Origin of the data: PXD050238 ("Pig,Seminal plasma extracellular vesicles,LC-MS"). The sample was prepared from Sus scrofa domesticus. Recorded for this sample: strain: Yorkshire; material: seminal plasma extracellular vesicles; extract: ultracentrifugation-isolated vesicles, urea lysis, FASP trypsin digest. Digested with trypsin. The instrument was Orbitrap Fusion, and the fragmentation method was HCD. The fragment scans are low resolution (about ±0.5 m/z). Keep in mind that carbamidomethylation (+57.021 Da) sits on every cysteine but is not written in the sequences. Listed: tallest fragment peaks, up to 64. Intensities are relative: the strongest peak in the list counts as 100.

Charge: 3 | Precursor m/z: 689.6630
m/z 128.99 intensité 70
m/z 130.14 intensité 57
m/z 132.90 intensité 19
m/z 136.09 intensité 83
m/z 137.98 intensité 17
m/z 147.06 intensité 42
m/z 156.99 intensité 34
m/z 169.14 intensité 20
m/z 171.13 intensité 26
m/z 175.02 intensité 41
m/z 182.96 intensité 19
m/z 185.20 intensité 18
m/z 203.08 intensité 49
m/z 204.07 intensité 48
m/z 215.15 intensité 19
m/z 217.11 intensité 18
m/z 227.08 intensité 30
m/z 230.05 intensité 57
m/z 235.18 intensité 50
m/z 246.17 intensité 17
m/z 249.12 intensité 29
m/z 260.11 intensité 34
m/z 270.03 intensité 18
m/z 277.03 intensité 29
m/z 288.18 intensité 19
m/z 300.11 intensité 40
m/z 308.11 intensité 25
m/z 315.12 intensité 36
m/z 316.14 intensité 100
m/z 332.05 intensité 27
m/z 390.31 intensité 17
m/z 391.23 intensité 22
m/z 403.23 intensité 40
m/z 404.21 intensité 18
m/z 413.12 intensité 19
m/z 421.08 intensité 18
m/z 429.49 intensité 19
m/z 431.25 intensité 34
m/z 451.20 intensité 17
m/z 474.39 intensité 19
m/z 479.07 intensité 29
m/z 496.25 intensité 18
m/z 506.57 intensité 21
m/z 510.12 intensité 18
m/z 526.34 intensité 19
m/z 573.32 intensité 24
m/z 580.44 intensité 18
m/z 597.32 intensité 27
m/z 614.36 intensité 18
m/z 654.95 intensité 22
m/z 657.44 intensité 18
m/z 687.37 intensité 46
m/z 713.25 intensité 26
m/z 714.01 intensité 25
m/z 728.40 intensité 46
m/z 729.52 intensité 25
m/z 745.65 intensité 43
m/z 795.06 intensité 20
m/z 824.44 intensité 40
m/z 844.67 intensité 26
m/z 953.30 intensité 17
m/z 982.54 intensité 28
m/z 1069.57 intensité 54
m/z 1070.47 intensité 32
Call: SDIYVCM(+15.99)ISSAHNVAAQGK
Certainty: 99%
Formula: C86H139N25O30S2 | Calculated mass: 2065.9561 Da | Share of listed intensity explained: 38% | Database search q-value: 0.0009 | Order not fixed by the main ion series: S1-D2, C6-I8, S10-A11, Q17-G18
Fragment assignments:
mz,ion
136.09,immonium Y
147.06,y1
175.02,a2
203.08,b2
288.18,a3
316.14,b3
332.05,y3
403.23,y4
451.20,a4
474.39,y5
479.07,b4
573.32,y6
687.37,y7
745.65,y14^2
795.06,y15^2
824.44,y8
982.54,y10
1069.57,y11
1070.47,y11 M+1